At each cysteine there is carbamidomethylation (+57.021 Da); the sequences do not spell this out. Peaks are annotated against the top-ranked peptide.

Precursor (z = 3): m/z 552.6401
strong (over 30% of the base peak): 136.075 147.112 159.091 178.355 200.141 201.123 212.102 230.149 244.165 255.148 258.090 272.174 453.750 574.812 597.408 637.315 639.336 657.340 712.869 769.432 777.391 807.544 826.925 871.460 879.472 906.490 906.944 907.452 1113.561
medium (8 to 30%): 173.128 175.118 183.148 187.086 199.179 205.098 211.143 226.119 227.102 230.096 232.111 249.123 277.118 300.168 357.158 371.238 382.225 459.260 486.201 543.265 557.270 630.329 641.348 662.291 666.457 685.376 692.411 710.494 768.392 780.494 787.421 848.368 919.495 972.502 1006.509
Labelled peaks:
m/z 147.112: y1
m/z 1113.561: y9
m/z 657.340: y11^2+
m/z 230.149: b2
m/z 272.174: b5^2+
m/z 787.421: b7
Ranked matches:
1. TKLSIEDVEHLLMK, very likely, 90%
Elemental formula: C73H126N18O23S
Monoisotopic mass: 1654.8964 Da
Mass error: +1.3 ppm
Share of listed intensity explained: 12%
Bond coverage: 5 of 13
Order not shown by the fragments: T1-K2, S4-I5, E6-D7, V8-M13

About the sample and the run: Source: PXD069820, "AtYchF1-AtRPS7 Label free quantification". The sample was prepared from Arabidopsis thaliana. Total protein from 11-day-old whole seedlings, chloroform-methanol precipitation, urea lysis, DTT/iodoacetamide, overnight tryptic digestion, C18 desalting; label-free LC-MS/MS on an Orbitrap Fusion Lumos. Sample details: material: whole seedlings; time: 11 days old. Digest: trypsin. The instrument was Orbitrap Fusion Lumos, and the fragmentation method was HCD.